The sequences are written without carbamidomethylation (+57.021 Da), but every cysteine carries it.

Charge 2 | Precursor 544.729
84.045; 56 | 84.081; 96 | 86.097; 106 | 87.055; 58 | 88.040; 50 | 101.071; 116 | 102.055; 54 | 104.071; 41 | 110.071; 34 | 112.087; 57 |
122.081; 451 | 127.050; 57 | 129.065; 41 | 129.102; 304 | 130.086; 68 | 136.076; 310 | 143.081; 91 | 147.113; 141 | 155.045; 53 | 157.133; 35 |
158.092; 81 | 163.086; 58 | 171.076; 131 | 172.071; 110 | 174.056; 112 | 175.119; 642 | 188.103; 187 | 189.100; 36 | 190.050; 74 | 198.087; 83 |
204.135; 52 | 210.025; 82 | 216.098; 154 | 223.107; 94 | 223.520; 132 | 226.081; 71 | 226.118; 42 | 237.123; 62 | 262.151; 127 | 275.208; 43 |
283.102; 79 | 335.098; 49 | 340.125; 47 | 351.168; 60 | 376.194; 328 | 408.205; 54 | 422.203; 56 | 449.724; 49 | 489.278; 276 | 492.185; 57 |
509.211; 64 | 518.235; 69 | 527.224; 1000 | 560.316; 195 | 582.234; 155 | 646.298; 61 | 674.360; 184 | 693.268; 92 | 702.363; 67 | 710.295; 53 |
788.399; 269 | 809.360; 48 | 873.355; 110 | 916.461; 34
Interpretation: NTYQCAM(+15.99)GK [0.99]
Elemental formula: C43H69N13O16S2
Calculated mass: 1087.4427 Da
Backbone bonds with an ion: 7 of 8
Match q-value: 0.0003
Precursor neutral mass: 1087.443 Da
Order not fixed by the main ion series: N1-T2
Peak annotations: imm(Q-NH3) = 84.045, imm(K-NH3) = 84.081, a1 = 87.055, imm(Q) = 101.071, y1-H2O = 129.102, y1-NH3 = 130.086, imm(Y) = 136.076, y1 = 147.113, a2 = 188.103, b2-H2O = 198.087, y2 = 204.135, b2 = 216.098, y3 = 351.168, y4 = 422.203, y5-CH4SO = 518.235, y5 = 582.234, y6-CH4SO = 646.298, y6-NH3 = 693.268, y6 = 710.295, y7-CH4SO = 809.360, y7 = 873.355

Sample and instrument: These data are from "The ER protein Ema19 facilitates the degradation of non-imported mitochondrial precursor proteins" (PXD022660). Species in the dataset: Chlamydomonas reinhardtii and Saccharomyces cerevisiae. The sample: material: cell lysate; medium: full medium with 2% glucose; extract: GFP-Trap co-immunoprecipitation, on-bead tryptic digest. For digestion, trypsin was used. Data acquired on Q Exactive HF. The software merged each recognised isotope cluster into one peak at charge 1.